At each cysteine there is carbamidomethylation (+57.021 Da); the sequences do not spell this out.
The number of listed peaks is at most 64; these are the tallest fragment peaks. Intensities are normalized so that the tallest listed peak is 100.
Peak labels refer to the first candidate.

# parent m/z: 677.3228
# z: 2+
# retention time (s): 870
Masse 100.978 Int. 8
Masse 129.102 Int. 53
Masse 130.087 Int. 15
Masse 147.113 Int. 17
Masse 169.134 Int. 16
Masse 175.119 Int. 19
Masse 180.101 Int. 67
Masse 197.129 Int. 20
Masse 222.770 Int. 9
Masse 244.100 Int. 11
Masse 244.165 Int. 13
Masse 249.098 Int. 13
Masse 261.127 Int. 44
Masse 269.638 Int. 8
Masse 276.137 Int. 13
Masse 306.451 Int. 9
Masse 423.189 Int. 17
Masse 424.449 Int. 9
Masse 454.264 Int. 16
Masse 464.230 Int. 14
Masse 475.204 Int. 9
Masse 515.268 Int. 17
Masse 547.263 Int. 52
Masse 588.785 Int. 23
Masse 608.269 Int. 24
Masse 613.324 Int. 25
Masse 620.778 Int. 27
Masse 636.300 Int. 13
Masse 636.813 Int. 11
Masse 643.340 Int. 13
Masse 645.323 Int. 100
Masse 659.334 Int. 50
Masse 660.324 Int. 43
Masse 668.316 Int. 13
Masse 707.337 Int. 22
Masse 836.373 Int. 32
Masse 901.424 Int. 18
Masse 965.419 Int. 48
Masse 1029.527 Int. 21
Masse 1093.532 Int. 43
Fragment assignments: 147.113 = y1, 423.189 = y3, 608.269 = y5, 707.337 = y6, 836.373 = y7, 965.419 = y8, 547.263 = y9++, 620.778 = y10++, 261.127 = b2, 129.102 = y1-H2O, 130.087 = y1-NH3, 643.340 = y6-CH4SO, 901.424 = y8-CH4SO, 197.129 = b2-CH4SO, 454.264 = b4-CH4SO, 645.323 = parent-CH4SO++, 668.316 = parent-H2O++
Hits: {"LM(+15.99)KEEVANM(+15.99)EK": "99%"}
Modified residues: oxidation on M2 and oxidation on M9; Theoretical neutral mass: 1352.6316 Da; Intensity explained: 53%; Measured neutral mass: 1352.631 Da; Stretches of unproven order: A7-N8, M9-E10

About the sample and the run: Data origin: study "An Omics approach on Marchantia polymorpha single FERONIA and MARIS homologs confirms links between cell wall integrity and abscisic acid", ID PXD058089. The material is from Marchantia polymorpha. The study compares Marchantia polymorpha knock-down mutants of the FERONIA homolog (Mpfer-1) and the MARIS homolog (Mpmri-1) with wild-type Tak-1 and Tak-2 by transcriptomics and proteomics. It asks how these cell wall integrity components regulate defense and abscisic acid responses. Conditions of this sample: run type: fraction series; material: thallus with rhizoids; pooled conditions: Tak-1, Tak-2, Mpfer-1, Mpmri-1; extract: strong cation exchange fractionation; fraction: SCX fraction 7. Digest: trypsin. The measurements used Q Exactive Plus as the mass spectrometer and HCD for fragmentation.